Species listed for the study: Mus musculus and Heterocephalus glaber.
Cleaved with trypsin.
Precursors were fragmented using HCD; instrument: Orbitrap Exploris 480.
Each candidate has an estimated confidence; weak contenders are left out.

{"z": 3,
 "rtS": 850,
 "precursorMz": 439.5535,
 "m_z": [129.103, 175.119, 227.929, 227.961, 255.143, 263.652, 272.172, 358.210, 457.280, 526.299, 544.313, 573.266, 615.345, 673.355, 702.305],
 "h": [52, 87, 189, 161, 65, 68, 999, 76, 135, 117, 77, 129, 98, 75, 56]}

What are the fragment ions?
175.119 y(1)
272.172 y(2)
573.266 y(5)
702.305 y(6)
358.210 b(4)
457.280 b(5)
544.313 b(6)
615.345 b(7)
255.143 y(2)-17
526.299 b(6)-18
263.652 b(6)-18^2+

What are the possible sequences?
KATGVSAEDADPR
Chance of being right: 99%
Other contenders: none found

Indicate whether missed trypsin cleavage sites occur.
The enzyme failed to cut after K1, giving a count of 1.

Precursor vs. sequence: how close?
The mass error is +1.4 ppm, as the calculated m/z is 439.5529.

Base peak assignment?
Peak m/z 272.172 -> y(2): the last 2 residues (PR), charge 1+.